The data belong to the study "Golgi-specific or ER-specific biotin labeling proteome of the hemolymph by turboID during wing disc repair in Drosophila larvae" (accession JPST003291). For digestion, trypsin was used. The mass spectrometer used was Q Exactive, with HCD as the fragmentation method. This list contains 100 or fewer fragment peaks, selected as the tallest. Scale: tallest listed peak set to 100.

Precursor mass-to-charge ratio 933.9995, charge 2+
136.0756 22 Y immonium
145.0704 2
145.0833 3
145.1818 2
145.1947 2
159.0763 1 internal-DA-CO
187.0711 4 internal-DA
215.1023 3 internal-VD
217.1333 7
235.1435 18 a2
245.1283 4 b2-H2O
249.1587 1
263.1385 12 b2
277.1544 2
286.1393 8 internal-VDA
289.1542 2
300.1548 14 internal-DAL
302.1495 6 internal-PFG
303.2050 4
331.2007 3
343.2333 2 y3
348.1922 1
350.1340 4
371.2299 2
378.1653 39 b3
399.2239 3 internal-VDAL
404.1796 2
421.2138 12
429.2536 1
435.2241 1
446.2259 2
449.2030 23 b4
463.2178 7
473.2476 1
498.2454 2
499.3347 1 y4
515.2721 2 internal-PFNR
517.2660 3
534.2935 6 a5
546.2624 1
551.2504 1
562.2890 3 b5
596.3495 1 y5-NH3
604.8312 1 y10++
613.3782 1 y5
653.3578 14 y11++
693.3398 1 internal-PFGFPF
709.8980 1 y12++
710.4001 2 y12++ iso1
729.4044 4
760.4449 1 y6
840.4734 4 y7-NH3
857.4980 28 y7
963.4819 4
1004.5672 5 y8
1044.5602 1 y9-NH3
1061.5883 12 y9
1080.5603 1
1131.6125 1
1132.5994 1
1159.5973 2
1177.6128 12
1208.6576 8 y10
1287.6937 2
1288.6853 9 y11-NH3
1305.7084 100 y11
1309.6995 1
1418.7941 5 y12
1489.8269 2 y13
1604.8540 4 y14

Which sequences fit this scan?
1. YVDALPFGFPFNRPVK, 0.99

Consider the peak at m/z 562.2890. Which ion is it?
You are looking at b5 at m/z 562.2890, which corresponds to the first 5 residues (YVDAL), charge 1+.

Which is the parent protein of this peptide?
Larval serum protein 2 (Lsp2, Q24388), residues 659 to 674.

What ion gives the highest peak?
m/z 1305.7084: y11, the last 11 residues (PFGFPFNRPVK), charge 1+.